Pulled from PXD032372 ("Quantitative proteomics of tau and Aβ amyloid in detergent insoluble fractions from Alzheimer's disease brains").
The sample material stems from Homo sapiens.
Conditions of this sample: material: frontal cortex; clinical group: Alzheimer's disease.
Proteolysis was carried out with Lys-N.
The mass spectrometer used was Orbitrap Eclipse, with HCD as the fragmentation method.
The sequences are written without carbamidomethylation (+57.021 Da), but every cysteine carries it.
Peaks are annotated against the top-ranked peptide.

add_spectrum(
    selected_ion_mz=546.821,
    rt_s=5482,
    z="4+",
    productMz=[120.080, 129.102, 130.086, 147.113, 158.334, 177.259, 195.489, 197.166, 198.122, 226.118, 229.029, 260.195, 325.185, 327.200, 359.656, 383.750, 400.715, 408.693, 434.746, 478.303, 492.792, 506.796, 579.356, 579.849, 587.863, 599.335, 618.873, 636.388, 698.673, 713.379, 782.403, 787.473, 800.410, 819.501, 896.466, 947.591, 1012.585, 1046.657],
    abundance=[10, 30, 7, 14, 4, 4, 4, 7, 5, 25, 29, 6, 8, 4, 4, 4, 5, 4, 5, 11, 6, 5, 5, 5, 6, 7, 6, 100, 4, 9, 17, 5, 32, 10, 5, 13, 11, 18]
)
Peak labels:
y1: 147.11
y2: 260.20
y4: 478.30
y7: 819.50
y8: 947.59
y9: 1046.66
y10++: 587.86
y11++: 636.39
b5: 599.34
b6: 713.38
b7: 800.41
b7++: 400.72
y1-H2O: 129.10
y1-NH3: 130.09
y10-NH3++: 579.36
b7-H2O: 782.40
b8-NH3: 896.47
int. PQ-CO: 198.12
int. PQ: 226.12
int. PQV: 325.19
Imm-F: 120.08
Top candidate: KILEDNSIPQVKDIIFAIK (99%)
Matched intensity: 75%; Backbone bonds with an ion: 11 of 18; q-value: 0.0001; From protein: Pyruvate dehydrogenase E1 component subunit beta, mitochondrial (PDHB, P11177); Measured neutral mass: 2183.255 Da